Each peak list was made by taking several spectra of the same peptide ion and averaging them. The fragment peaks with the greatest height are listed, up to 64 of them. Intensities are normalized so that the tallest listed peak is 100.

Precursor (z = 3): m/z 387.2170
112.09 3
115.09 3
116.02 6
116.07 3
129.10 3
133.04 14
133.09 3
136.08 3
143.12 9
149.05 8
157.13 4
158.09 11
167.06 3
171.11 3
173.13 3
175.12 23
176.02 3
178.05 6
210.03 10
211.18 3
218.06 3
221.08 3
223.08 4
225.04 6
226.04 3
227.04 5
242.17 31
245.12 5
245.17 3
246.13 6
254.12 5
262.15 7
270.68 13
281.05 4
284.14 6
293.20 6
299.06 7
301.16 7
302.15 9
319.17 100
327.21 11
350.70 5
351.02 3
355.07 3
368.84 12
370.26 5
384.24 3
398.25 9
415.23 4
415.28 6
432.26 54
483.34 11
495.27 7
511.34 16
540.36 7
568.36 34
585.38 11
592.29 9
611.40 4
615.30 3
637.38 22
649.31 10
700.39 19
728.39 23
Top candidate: GLRALGC(+57.02)LGSR, 99%
Modified residues: carbamidomethylation on C7
Chemical formula: C47H86N18O14S
Backbone bonds with an ion: 9 of 10
Organism: Homo sapiens
Residues whose order the peaks leave open: G1-L2
Peak identities:
319.17 y3
432.26 y4
568.36 b6
728.39 b7
175.12 y1
700.39 a7
511.34 b5
133.04 imm. C(cam)
483.34 a5
327.21 b3
158.09 y1-NH3
649.31 y6
302.15 y3-NH3
398.25 b4
592.29 y5
143.12 a2
540.36 a6
262.15 y2
495.27 y9++
301.16 y3-H2O
245.12 y2-NH3
370.26 a4
415.23 y4-NH3
112.09 imm. R-NH3
171.11 b2
218.06 int(GC(+57.02))

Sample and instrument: Species of origin: Homo sapiens. Spectra were acquired by HCD fragmentation.